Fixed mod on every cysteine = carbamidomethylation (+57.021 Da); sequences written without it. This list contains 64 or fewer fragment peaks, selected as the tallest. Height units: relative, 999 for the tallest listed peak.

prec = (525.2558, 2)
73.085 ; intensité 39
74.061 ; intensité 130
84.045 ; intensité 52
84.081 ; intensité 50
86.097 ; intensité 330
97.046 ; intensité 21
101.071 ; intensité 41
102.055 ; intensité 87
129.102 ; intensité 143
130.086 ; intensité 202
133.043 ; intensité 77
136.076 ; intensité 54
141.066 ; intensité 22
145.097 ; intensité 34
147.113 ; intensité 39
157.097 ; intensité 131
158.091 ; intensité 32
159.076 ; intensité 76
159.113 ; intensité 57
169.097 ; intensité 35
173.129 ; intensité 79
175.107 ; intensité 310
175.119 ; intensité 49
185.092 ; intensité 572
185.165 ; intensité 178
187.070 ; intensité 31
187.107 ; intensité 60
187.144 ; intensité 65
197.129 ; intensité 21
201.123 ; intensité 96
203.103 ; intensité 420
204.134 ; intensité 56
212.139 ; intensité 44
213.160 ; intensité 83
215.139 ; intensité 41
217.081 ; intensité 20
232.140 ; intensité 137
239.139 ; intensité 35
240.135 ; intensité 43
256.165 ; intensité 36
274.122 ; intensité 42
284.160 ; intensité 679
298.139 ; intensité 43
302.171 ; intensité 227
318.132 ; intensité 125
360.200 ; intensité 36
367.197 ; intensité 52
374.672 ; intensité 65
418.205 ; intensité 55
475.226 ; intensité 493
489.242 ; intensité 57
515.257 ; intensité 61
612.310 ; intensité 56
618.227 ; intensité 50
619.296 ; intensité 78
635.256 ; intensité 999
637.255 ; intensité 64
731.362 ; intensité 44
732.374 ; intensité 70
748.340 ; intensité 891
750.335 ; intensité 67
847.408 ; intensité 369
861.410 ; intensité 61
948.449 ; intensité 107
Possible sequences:
* TTVLCGGEGR - 0.99
Modified residues: only the fixed ones; Monoisotopic mass: 1048.4971 Da; Protein: High cysteine membrane protein Group 1 (GL50803_0015317, A8BRY1); Protein positions: 727-736; Species: Giardia intestinalis; Precursor neutral mass: 1048.497 Da
Assignments: 175.12: y1 +R, 232.14: y2 +G, 418.21: y4 +GE, 475.23: y5 +G, 635.26: y6 +C, 318.13: y6 2+, 748.34: y7 +L, 374.67: y7 2+, 847.41: y8 +V, 948.45: y9 +T, 203.10: b2 +TT, 302.17: b3 +V, 158.09: y1-NH3, 618.23: y6-NH3, 185.09: b2-H2O, 284.16: b3-H2O, 74.06: a1, 175.11: a2, 159.08: int. GE-CO, 173.13: int. TV-CO, 185.17: int. VL-CO, 187.07: int. GE, 201.12: int. TV, 213.16: int. VL, 274.12: int. LC, 84.05: imm E-H2O, 86.10: imm L/I, 102.06: imm E, 133.04: imm C(cam)

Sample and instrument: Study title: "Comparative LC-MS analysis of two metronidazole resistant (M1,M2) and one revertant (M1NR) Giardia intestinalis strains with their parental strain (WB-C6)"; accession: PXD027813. Derived from Giardia lamblia ATCC 50803. Sample details: material: trophozoite cells; medium: TYI-S-33; strain: WB-C6; genotype: parental, metronidazole sensitive. Proteins were proteolysed with trypsin. The instrument in this experiment was Q Exactive Plus; ions were fragmented by HCD.